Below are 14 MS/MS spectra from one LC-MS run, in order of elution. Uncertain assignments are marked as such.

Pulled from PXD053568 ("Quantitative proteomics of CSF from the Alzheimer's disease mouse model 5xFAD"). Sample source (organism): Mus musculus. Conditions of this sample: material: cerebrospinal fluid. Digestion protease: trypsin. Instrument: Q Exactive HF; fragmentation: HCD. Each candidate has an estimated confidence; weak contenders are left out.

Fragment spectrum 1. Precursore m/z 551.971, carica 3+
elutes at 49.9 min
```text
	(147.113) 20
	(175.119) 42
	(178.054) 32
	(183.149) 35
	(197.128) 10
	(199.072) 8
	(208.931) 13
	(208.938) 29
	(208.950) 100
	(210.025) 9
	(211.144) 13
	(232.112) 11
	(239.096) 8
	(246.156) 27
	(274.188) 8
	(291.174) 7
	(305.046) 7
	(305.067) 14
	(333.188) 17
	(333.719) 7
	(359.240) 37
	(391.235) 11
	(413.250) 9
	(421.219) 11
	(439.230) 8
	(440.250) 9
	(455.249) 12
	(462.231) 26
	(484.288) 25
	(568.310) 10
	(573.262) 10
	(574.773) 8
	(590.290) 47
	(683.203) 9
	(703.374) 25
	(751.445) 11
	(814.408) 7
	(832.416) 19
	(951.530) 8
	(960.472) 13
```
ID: (cam)-QKVAPLGAELQESAR
Conf.: 60%
Could also be: QK(cam)VAPLGAELQESAR, probability 10%; none of these, probability 30%
Same sequence; the site is what is uncertain.
Assignments under the best match: 175.119 [y1], 183.149 [internal PL-CO], 211.144 [internal PL], 246.156 [y2], 291.174 [b5^2], 333.188 [y3], 413.250 [b3], 462.231 [y4], 484.288 [b4], 573.262 [y5-NH3], 590.290 [y5], 703.374 [y6], 751.445 [b7], 814.408 [y7-H2O], 832.416 [y7], 951.530 [b9], 960.472 [y9]

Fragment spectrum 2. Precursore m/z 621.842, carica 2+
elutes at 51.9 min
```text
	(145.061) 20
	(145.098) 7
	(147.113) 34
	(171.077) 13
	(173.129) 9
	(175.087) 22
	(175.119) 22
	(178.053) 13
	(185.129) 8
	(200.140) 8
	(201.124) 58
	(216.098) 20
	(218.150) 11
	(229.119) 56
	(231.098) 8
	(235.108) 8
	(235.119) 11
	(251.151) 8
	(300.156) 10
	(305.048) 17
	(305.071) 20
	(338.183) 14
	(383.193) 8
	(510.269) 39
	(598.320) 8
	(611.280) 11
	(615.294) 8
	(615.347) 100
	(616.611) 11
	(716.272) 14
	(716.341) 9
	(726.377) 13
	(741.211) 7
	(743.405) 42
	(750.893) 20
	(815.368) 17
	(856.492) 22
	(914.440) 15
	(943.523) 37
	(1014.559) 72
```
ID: VEASLQPETLR
Conf.: 99%
Could also be: n/a
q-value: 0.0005
Assignments: 175.119 [y1], 201.124 [a2], 229.119 [b2], 231.098 [internal ET], 300.156 [b3], 598.320 [y5-NH3], 615.347 [y5], 726.377 [y6-NH3], 743.405 [y6], 856.492 [y7], 943.523 [y8], 1014.559 [y9]

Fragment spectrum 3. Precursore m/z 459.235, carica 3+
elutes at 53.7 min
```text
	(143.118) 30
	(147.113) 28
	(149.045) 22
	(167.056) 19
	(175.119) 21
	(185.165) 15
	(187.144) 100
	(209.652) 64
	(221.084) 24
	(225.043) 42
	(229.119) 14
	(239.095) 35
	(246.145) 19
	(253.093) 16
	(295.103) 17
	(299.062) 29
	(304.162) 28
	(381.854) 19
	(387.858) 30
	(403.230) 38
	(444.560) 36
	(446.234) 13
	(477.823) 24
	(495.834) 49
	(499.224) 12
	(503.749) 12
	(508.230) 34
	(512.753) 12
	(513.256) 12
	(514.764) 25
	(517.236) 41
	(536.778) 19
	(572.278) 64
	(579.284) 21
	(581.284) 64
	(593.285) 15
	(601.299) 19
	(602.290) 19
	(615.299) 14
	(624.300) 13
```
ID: unknown

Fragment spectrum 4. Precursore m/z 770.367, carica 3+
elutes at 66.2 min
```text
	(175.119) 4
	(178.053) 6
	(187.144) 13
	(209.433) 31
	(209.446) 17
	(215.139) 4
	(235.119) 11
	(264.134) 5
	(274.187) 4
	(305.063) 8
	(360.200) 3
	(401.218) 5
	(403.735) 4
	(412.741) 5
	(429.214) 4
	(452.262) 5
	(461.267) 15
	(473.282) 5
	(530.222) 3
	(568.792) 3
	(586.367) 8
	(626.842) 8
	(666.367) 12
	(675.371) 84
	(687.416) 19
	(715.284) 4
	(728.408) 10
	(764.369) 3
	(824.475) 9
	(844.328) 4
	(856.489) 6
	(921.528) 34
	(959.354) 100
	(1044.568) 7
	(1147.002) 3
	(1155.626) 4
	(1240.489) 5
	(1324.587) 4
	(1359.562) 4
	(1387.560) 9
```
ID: DEERPC(cam)GDPPSFPHTILQGR at M+1
Conf.: 99%
Could also be: n/a
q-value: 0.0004 | From protein: Sushi domain containing 5 (Susd5, G3UW60)
Assignments: 175.119 [y1], 187.144 [internal TI-CO], 215.139 [internal TI], 235.119 [internal PH], 360.200 [y3], 403.735 [y7-H2O^2], 412.741 [y7^2], 429.214 [internal PPSF], 452.262 [y8-H2O^2], 461.267 [y8^2], 473.282 [y4], 530.222 [b4], 586.367 [y5], 626.842 [y11^2], 666.367 [y12-H2O^2], 675.371 [y12^2], 687.416 [y6], 824.475 [y7], 844.328 [b7], 921.528 [y8], 959.354 [b8], 1155.626 [y10], 1240.489 [b11], 1359.562 [a12], 1387.560 [b12]

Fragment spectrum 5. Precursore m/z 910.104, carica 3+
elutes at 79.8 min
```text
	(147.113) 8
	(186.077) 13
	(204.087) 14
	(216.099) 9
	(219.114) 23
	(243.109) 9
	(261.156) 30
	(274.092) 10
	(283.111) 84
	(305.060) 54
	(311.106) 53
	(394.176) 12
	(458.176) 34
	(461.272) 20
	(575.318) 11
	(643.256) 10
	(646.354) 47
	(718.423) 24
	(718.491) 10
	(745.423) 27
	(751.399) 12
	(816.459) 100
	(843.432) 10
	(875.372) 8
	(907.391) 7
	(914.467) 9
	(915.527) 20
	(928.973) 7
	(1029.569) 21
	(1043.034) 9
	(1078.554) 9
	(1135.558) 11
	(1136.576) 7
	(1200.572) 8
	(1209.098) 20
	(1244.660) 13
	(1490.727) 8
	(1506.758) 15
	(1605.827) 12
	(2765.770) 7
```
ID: M(ox)YFNAEVNHVDFSQNVAVANSINK at M+1
Conf.: 99%
Could also be: n/a
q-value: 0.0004 | From protein: Neuroserpin (Serpini1, O35684)
Assignments: 147.113 [y1], 216.099 [internal SQ], 243.109 [internal QN], 261.156 [y2], 283.111 [a2], 311.106 [b2], 394.176 [b3-CH4SO], 458.176 [b3], 461.272 [y4], 575.318 [y5], 643.256 [b5], 646.354 [y6], 745.423 [y7], 816.459 [y8], 915.527 [y9], 928.973 [y17^2], 1029.569 [y10], 1043.034 [y19^2], 1135.558 [y21^2], 1209.098 [y22^2], 1244.660 [y12], 1506.758 [y14], 1605.827 [y15]

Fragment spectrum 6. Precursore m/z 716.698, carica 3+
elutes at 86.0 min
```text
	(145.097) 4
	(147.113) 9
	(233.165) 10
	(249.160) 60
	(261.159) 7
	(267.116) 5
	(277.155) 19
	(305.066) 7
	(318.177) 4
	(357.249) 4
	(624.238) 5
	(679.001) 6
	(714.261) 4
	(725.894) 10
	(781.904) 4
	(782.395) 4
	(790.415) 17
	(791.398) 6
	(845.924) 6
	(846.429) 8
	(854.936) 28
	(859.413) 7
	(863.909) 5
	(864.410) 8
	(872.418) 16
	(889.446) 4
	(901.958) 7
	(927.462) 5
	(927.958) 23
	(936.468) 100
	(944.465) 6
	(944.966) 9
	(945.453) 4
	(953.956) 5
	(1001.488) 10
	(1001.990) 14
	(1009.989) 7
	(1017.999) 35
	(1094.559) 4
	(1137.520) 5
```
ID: unassigned

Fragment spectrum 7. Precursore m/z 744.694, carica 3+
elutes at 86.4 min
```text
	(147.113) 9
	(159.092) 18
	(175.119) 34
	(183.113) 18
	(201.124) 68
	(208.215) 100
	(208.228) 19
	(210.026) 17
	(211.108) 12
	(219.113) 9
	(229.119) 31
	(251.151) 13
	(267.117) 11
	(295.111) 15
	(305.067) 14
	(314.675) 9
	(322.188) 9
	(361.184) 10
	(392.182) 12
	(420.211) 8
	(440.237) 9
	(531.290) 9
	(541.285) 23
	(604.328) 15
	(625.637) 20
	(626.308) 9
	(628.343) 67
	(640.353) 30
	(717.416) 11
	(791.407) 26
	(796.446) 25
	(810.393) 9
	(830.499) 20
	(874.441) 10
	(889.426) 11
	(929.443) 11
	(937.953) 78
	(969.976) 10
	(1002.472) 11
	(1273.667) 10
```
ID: EVEPGTLC(cam)DVAGWGVVTHAGR with a sodium ion in place of a proton (+21.982 Da) (unlocalised)
Conf.: 40%
Could also be: none of these, probability 60%
Assignments: 159.092 [immonium W], 175.119 [y1], 201.124 [a2], 211.108 [b2-H2O], 229.119 [b2], 440.237 [y4], 541.285 [y5], 625.637 [y18^3], 640.353 [y6], 796.446 [y8], 810.393 [y15^2], 889.426 [y17^2], 929.443 [y18-NH3^2], 937.953 [y18^2], 1002.472 [y19^2]

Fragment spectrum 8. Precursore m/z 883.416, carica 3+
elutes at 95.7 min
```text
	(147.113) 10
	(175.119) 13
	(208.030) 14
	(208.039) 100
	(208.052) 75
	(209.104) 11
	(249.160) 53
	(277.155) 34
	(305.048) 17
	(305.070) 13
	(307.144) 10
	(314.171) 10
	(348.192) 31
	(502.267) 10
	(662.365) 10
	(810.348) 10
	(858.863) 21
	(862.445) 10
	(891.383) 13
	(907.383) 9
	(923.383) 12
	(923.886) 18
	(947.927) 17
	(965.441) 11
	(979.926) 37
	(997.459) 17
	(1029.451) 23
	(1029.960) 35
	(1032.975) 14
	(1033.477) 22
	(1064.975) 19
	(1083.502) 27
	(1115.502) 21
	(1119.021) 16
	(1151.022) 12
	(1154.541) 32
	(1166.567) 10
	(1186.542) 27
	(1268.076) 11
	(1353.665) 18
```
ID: LYAATAVIESPGGEM(ox)EEAELTSWR plus a sodium ion in place of a proton (+21.982 Da), site not determined
Conf.: 65%
Could also be: LYAATAVIESP(ox)GGEMEEAELTSWR with a sodium ion in place of a proton (+21.982 Da); the site is not settled, probability 25%
Same sequence; the site is what is uncertain.
Assignments under the best match: 175.119 [y1], 249.160 [a2], 277.155 [b2], 314.171 [internal AEL], 348.192 [b3], 502.267 [b5-H2O], 662.365 [y5], 858.863 [y15^2], 862.445 [y7], 891.383 [y16-CH4SO^2], 923.383 [y16^2], 923.886 [y16^2 13C], 947.927 [y17-CH4SO^2], 979.926 [y17^2], 1032.975 [y19-CH4SO^2], 1033.477 [y19-CH4SO^2 13C], 1064.975 [y19^2], 1083.502 [y20-CH4SO^2], 1115.502 [y20^2], 1119.021 [y21-CH4SO^2], 1151.022 [y21^2], 1154.541 [y22-CH4SO^2], 1186.542 [y22^2], 1268.076 [y23^2]

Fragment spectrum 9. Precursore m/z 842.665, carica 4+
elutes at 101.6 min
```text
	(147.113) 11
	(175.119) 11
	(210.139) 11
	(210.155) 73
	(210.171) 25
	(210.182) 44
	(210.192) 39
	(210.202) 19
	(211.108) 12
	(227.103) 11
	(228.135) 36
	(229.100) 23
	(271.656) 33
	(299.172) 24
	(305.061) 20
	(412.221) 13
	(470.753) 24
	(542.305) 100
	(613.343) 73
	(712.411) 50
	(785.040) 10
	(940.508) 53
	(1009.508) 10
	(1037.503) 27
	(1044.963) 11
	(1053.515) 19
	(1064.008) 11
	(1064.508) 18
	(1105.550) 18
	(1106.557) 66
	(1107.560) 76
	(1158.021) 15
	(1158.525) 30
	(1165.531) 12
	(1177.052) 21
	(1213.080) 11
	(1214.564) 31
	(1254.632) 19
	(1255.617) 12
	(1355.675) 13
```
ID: VQALNDVGFAPEPAAVMGHSGEDLPMVAPGNVR plus a sodium ion in place of a proton (+21.982 Da), site not determined
Conf.: 40%
Could also be: none of these, probability 60%
Assignments: 175.119 [y1], 211.108 [b2-NH3], 228.135 [b2], 229.100 [internal PM], 271.656 [y5^2], 299.172 [b3], 470.753 [y9^2], 542.305 [y5], 613.343 [y6], 712.411 [y7], 785.040 [y23^3], 940.508 [y9], 1158.021 [b23^2], 1158.525 [b23^2 13C], 1177.052 [y23^2], 1214.564 [b24^2]

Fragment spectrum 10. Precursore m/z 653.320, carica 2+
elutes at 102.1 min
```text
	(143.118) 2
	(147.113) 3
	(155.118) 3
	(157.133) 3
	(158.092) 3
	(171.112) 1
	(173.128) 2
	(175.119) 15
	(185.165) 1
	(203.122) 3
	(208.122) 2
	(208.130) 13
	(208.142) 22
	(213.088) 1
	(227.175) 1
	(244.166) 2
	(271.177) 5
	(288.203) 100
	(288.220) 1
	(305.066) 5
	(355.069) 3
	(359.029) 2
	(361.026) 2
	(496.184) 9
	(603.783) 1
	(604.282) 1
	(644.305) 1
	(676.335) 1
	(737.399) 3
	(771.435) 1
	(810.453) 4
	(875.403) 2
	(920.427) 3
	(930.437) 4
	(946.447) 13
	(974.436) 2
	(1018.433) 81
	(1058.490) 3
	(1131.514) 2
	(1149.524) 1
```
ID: VMQDFFIDLR, carrying a sodium ion in place of a proton (+21.982 Da) at an undetermined site
Conf.: 40%
Could also be: none of these, probability 60%
Assignments: 158.092 [y1-NH3], 175.119 [y1], 203.122 [a2], 271.177 [y2-NH3], 288.203 [y2], 496.184 [b4], 603.783 [y9^2], 604.282 [y9^2 13C], 810.453 [y6], 930.437 [y7-NH3], 1018.433 [b8], 1058.490 [y8-NH3], 1131.514 [b9]

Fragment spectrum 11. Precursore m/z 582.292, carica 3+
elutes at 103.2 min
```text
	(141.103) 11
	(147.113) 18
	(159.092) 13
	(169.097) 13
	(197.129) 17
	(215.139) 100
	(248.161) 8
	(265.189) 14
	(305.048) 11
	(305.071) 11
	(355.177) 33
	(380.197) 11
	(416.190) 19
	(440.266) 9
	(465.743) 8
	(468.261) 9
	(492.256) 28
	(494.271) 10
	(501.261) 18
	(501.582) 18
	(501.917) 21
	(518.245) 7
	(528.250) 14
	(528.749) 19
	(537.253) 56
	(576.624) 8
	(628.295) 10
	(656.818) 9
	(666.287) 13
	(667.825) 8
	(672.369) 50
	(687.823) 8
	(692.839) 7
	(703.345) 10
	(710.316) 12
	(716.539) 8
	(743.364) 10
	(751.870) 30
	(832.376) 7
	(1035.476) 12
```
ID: EIPAWIPLDPAAANTK with a calcium ion in place of two protons (+37.947 Da); the site is not settled
Conf.: 40%
Could also be: none of these, probability 60%
Assignments: 147.113 [y1], 159.092 [immonium W], 215.139 [a2], 248.161 [y2], 355.177 [internal PAW], 468.261 [internal IPAW], 501.582 [y14^3], 501.917 [y14^3 13C], 518.245 [y10^2], 667.825 [y12^2], 672.369 [y7], 703.345 [y13^2], 743.364 [y14-NH3^2], 751.870 [y14^2], 1035.476 [y10]

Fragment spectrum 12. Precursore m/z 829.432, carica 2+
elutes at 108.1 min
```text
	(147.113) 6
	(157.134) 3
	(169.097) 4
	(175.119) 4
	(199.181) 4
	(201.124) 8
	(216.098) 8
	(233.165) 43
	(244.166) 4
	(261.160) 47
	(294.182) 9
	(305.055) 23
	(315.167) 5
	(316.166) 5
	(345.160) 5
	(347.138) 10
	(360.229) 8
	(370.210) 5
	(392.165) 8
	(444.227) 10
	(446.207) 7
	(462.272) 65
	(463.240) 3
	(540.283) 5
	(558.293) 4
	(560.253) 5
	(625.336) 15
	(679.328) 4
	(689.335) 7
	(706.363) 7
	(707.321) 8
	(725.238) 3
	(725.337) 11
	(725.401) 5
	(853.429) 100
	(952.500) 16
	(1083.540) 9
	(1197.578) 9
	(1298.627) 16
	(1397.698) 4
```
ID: FLVTNMVPMYPAFK
Conf.: 99%
Could also be: n/a
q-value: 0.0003 | From protein: Autotaxin (Enpp2, Q9R1E6)
Assignments: 147.113 [y1], 169.097 [internal PA], 201.124 [internal VT], 216.098 [internal TN], 233.165 [a2], 261.160 [b2], 294.182 [y2], 315.167 [internal VTN], 316.166 [internal PAF], 345.160 [internal NMV], 347.138 [internal TNM], 360.229 [b3], 392.165 [internal PMY], 446.207 [internal VTNM], 462.272 [y4], 558.293 [b5-NH3], 560.253 [internal PMYPA], 625.336 [y5], 689.335 [b6-NH3], 706.363 [b6], 707.321 [internal PMYPAF], 853.429 [y7], 952.500 [y8], 1083.540 [y9], 1197.578 [y10], 1298.627 [y11], 1397.698 [y12]

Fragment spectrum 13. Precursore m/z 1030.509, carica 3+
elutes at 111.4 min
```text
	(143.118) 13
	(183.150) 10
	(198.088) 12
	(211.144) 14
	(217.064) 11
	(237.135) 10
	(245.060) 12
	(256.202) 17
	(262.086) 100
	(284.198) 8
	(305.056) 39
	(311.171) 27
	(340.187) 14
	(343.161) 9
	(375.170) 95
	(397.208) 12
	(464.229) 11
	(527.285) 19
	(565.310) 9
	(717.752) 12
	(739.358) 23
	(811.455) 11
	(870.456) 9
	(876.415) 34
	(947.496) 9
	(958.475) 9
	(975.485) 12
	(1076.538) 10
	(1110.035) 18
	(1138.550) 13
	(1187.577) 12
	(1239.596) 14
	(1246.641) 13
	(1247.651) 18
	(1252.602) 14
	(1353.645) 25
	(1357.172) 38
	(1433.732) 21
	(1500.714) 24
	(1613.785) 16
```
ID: M(ox)NLPLEGVSTDSTLLFNTYVHFQGTMR at M+2
Conf.: 99%
Could also be: n/a
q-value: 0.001 | From protein: Angiotensinogen (Agt, P11859)
Assignments: 183.150 [internal LP-CO], 198.088 [b2-CH4SO], 211.144 [internal LP], 237.135 [internal VH], 245.060 [b2-NH3], 262.086 [b2], 311.171 [b3-CH4SO], 340.187 [internal PLE], 375.170 [b3], 397.208 [internal PLEG], 464.229 [y4], 739.358 [y6], 876.415 [y7], 975.485 [y8], 1138.550 [y9], 1187.577 [y21^2], 1239.596 [y10], 1353.645 [y11], 1357.172 [y24^2], 1500.714 [y12], 1613.785 [y13]

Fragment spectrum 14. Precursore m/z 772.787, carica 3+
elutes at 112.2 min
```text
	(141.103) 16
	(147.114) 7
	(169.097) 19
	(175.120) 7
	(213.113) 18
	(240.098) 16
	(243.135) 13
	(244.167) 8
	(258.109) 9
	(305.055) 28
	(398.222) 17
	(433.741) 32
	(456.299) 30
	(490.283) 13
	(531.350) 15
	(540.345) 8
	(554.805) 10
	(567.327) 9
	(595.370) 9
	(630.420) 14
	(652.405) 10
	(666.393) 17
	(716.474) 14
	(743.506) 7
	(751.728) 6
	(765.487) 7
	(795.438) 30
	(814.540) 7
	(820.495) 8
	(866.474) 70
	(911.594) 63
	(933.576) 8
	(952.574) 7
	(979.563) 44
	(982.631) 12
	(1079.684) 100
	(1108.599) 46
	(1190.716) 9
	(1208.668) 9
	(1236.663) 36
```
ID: PSATLIARELLRTQGLSGLYR at M+1
Conf.: 30%
Could also be: none of these, probability 70%
Assignments: 175.120 [y1], 652.405 [b12-H2O^2]